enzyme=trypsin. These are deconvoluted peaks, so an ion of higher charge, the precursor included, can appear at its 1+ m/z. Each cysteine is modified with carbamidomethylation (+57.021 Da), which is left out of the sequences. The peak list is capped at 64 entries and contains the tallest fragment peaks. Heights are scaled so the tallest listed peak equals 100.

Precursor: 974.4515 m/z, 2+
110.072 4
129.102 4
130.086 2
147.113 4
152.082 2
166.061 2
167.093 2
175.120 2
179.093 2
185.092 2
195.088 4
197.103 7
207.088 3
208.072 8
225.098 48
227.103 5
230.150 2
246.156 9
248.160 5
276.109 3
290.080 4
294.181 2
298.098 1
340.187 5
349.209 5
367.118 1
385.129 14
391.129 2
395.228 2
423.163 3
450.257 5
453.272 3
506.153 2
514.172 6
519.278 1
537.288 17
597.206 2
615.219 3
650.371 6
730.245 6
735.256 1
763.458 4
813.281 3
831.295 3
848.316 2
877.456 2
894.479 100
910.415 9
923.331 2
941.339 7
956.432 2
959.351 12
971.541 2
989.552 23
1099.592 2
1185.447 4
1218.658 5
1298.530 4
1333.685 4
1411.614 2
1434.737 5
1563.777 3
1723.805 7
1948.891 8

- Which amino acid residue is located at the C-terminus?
  K, that is, lysine.

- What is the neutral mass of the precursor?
  1946.888 Da, the result of (m/z minus 1.00728) times 2.

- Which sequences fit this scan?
  SHCETDTQPELISTTTK
Confidence in the match: 99%
Competing matches: none

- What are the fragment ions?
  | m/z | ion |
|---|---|
| 110.072 | imm H |
| 129.102 | y1-H2O+ |
| 130.086 | y1-NH3+ |
| 147.113 | y1+ |
| 197.103 | a2+ |
| 207.088 | b2-H2O+ |
| 225.098 | b2+ |
| 227.103 | internal PE |
| 230.150 | y2-H2O+ |
| 248.160 | y2+ |
| 290.080 | internal CE |
| 298.098 | internal HC |
| 340.187 | internal PEL |
| 349.209 | y3+ |
| 367.118 | b3-H2O+ |
| 385.129 | b3+ |
| 391.129 | internal CET |
| 450.257 | y4+ |
| 453.272 | internal PELI |
| 506.153 | internal CETD |
| 514.172 | b4+ |
| 519.278 | y5-H2O+ |
| 537.288 | y5+ |
| 597.206 | b5-H2O+ |
| 615.219 | b5+ |
| 650.371 | y6+ |
| 730.245 | b6+ |
| 763.458 | y7+ |
| 813.281 | b7-H2O+ |
| 831.295 | b7+ |
| 941.339 | b8-H2O+ |
| 959.351 | b8+ |
| 971.541 | y9-H2O+ |
| 989.552 | y9+ |
| 1099.592 | y10-H2O+ |
| 1185.447 | b10+ |
| 1218.658 | y11+ |
| 1298.530 | b11+ |
| 1333.685 | y12+ |
| 1411.614 | b12+ |
| 1434.737 | y13+ |
| 1563.777 | y14+ |
| 1723.805 | y15+ |

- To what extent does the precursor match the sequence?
  A theoretical m/z of 974.4518 puts the error at -0.4 ppm.

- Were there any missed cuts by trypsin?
  No, none.

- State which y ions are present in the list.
  y1, y2, y3, y4, y5, y6, y7, y9, y11, y12, y13, y14 and y15.